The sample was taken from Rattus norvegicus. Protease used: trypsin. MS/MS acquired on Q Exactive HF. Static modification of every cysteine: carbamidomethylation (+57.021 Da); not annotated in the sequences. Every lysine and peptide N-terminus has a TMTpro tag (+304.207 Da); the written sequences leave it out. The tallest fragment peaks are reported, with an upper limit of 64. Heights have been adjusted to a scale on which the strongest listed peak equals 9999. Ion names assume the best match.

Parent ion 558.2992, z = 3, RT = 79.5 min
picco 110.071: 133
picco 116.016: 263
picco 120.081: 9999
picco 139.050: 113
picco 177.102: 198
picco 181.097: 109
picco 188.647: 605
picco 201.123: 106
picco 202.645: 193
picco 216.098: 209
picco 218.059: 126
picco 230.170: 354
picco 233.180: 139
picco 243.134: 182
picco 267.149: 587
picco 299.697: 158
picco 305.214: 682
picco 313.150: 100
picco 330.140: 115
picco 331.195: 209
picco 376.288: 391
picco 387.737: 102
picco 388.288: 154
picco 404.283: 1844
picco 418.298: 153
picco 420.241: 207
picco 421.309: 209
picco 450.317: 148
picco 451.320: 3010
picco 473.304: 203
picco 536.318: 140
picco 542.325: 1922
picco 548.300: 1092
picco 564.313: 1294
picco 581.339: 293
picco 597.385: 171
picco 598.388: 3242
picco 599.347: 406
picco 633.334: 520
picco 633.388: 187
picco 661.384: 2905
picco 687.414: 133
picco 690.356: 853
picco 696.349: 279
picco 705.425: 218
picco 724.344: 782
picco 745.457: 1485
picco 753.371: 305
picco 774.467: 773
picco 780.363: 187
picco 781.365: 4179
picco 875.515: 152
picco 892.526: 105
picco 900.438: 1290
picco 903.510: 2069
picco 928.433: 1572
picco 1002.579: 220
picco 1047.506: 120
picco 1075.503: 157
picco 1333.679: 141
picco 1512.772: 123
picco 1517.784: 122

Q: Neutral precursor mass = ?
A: That works out to 1671.876 Da: (m/z − 1.00728) × 3.

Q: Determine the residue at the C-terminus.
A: Lysine [K].

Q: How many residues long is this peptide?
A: Peptide length = 8 residues.

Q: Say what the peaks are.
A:
y1: 451.32
y2: 598.39
y2^2: 299.70
y3: 745.46
y4: 892.53
b1: 404.28
b2: 564.31
b3: 724.34
b4: 781.37
b5: 928.43
b6: 1075.50
a1: 376.29
a2: 536.32
a3: 696.35
a4: 753.37
a5: 900.44
a6: 1047.51
int CG: 218.06
Imm-F: 120.08
cleaved tag: 305.21

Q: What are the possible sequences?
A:
- VCCGFFFK (0.99)

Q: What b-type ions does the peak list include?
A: b1, b2, b3, b4, b5 and b6.

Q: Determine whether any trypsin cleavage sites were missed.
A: No, none.

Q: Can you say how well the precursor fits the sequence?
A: Error in ppm: -0.3 (calculated m/z 558.2994).

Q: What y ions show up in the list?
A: y1, y2, y3 and y4.